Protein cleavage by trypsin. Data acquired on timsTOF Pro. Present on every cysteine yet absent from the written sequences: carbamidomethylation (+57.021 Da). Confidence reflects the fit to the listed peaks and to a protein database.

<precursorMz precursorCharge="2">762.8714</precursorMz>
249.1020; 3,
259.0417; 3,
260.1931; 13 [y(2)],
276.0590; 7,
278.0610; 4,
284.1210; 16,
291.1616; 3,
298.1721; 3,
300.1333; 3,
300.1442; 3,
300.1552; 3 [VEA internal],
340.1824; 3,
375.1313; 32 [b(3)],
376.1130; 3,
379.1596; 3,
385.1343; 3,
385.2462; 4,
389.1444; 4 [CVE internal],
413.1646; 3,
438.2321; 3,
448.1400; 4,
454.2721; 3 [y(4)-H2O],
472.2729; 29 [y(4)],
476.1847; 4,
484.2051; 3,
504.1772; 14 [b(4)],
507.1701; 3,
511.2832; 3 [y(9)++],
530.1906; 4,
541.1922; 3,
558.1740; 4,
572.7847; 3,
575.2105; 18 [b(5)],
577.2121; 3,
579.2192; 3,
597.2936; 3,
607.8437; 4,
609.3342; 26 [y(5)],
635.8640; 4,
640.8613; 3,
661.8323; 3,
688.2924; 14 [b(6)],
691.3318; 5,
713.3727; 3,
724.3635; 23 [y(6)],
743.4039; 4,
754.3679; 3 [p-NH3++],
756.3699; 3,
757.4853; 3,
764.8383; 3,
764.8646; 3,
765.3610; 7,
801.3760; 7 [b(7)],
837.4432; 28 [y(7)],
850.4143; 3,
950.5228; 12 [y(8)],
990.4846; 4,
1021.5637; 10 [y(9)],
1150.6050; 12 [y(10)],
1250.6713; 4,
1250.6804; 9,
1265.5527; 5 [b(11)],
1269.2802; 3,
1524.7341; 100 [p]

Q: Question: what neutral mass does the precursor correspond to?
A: Subtract 1.00728 from the m/z and multiply the result by 2: 1523.728 Da.

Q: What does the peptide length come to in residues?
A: Its length is 13 residues.

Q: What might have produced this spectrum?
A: DCVEAILDHPDIK
Certainty: 0.99

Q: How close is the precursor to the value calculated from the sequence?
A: Calculated m/z: 762.8718; error: -0.5 ppm.

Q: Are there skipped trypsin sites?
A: Missed sites: 0.

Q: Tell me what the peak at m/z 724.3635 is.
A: At m/z 724.3635: y(6), corresponding to the last 6 residues (DHPDIK), charge 1+.